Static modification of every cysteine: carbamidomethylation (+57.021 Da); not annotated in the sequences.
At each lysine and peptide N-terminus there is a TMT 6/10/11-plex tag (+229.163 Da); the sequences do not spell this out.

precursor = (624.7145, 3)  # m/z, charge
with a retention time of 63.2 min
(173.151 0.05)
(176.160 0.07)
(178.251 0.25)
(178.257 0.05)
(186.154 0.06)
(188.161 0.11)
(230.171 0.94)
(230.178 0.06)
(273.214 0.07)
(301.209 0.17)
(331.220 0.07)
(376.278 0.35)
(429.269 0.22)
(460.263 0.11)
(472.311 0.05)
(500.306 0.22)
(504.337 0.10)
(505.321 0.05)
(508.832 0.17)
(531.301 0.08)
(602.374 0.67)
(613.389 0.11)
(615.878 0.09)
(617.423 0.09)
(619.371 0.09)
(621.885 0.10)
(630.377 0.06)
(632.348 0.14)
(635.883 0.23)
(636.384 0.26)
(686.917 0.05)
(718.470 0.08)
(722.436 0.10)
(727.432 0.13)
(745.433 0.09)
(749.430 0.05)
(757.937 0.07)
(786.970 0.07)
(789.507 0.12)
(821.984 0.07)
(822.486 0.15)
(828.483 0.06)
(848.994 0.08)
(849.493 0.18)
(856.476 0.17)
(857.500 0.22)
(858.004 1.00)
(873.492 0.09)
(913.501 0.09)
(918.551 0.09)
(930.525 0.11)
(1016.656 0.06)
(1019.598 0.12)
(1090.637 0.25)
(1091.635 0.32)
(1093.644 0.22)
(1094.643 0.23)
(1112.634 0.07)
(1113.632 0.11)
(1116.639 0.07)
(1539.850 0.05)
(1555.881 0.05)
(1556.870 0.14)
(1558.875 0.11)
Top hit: AQALNEGKPEK [very high, 99%]
Modifications: only the fixed ones
Theoretical neutral mass: 1871.1085 Da
Error: +7.0 ppm
Intensity explained: 42%
Source protein: Elongation factor Ts (tsf, B8FRG4)
Organism: Desulfitobacterium hafniense
Observed mass: 1871.122 Da
Labelled peaks: whole tag = 230.171, y3 = 602.374, y1 = 376.278, b8²⁺ M+1 = 636.384, b8²⁺ = 635.883, b2 = 429.269, b3 = 500.306, b1 = 301.209, y5²⁺ = 508.832, b6 = 856.476, b5 = 727.432, b4 = 613.389, y9²⁺ = 722.436, b7 = 913.501, a1 = 273.214, a6 = 828.483, y5 = 1016.656, y7²⁺ = 630.377, y8²⁺ = 686.917, y2 = 505.321, a3 = 472.311

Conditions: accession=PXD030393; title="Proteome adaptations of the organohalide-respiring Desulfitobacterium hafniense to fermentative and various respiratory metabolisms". The sample was obtained from Desulfitobacterium hafniense DCB-2. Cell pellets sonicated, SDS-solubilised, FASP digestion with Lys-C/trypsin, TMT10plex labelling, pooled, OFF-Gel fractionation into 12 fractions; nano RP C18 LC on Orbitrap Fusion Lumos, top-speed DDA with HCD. Experimental condition: strain: DCB-2; material: cells; extract: OFF-Gel peptide fraction; fraction: 08. The peptides result from digestion with trypsin. Setup: Orbitrap Fusion Lumos, HCD.